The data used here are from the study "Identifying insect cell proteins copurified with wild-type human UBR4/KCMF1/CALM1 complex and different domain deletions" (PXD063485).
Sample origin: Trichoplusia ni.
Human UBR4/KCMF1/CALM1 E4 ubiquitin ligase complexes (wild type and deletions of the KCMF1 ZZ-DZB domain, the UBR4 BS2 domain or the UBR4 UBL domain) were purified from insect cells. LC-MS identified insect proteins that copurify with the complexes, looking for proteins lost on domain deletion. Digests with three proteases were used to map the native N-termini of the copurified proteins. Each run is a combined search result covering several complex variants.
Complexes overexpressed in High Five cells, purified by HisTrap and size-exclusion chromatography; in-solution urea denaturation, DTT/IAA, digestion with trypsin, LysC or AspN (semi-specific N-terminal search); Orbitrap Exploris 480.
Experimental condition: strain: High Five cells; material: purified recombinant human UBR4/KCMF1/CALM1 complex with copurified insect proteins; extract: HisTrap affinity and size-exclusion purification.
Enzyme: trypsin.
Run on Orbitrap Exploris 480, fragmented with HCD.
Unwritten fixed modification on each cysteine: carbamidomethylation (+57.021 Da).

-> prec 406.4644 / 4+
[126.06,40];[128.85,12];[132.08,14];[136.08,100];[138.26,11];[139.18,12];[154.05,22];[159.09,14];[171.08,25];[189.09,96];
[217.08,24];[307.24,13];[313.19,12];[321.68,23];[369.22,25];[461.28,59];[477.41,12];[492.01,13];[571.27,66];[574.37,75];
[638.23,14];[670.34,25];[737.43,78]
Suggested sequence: SEWRNNVYLARSK [probable]
Mods: none | Molecular formula: C71H111N23O21 | Error: -2.5 ppm | Bonds covered: 4 of 12 | Neutral mass: 1621.828 Da | Stretches of unproven order: S1-E2, W3-V7, A10-K13
Marked peaks:
136.08	imm(Y)
159.09	imm(W)
189.09	a2
217.08	b2
369.22	y6++
461.28	y4
571.27	int(WRNN)
574.37	y5
737.43	y6